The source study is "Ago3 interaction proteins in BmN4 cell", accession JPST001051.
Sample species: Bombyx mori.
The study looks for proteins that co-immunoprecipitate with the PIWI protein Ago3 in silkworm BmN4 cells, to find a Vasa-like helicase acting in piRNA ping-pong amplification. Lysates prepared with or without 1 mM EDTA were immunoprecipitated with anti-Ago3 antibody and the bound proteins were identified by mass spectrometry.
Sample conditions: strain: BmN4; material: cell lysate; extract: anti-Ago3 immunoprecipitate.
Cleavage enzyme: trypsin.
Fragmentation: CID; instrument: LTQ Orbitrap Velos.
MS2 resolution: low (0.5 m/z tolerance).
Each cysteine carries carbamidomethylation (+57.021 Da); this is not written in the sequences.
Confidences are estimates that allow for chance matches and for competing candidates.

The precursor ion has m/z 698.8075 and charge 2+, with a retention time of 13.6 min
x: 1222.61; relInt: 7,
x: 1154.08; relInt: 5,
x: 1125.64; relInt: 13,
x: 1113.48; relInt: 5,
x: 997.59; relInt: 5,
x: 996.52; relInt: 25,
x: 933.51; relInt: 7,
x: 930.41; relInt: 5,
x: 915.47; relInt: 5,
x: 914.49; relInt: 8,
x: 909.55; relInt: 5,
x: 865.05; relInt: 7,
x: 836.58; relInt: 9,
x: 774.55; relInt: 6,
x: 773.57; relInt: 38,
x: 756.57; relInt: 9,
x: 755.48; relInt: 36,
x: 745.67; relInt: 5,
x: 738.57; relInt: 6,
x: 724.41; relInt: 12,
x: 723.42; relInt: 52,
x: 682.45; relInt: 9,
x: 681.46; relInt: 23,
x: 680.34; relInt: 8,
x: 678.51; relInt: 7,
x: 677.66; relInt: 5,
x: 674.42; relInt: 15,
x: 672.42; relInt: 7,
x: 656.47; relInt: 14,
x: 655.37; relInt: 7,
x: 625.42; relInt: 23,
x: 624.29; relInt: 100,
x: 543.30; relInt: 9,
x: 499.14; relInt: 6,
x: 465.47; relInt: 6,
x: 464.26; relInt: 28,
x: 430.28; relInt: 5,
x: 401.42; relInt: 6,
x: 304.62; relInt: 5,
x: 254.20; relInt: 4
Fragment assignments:
b3-H2O+	254.20
b4+	401.42
y3+	464.26
b5-H2O+	543.30
y4+	624.29
y4+ isotope	625.42
b6-H2O+	656.47
b6+	674.42
y5+	723.42
y5+ isotope	724.41
b7-H2O+	755.48
b7-H2O+ isotope	756.57
b7+	773.57
b7+ isotope	774.55
y6+	836.58
b8+	933.51
y7+	996.52
y7+ isotope	997.59
y8+	1125.64
b10+	1222.61
Call: GTLECLVCCER (almost certain, 99%)
Mods: only the fixed ones; Precursor error: +4.3 ppm; Cleavages seen: 7 of 10; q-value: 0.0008; Stretches of unproven order: G1-L3, C9-E10